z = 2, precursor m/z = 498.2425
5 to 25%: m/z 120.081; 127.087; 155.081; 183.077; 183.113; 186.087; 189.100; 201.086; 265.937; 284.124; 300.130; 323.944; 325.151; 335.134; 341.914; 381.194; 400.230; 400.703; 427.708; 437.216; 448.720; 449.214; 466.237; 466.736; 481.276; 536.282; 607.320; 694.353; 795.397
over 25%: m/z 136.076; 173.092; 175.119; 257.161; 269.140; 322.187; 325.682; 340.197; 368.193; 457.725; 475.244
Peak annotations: imm F 120.08, a2 173.09, y1 175.12, b2-H2O 183.08, b2 201.09, b3-H2O 284.12, y2 322.19, y3 437.22, y4 536.28, y5 607.32, y6 694.35, y7 795.40
Call: EATSAVDFR
Certainty: 0.99
Modifications: none
Elemental formula: C42H66N12O16
Calculated mass: 994.4720 Da
Share of listed intensity explained: 31%
Bonds covered: 7 of 8
Protein match: AMP deaminase (PTSG_05863, F2UD04)
Position in protein: 167-175
Precursor neutral mass: 994.470 Da
Order not fixed by the main ion series: E1-A2

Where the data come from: The proteins were cleaved with trypsin.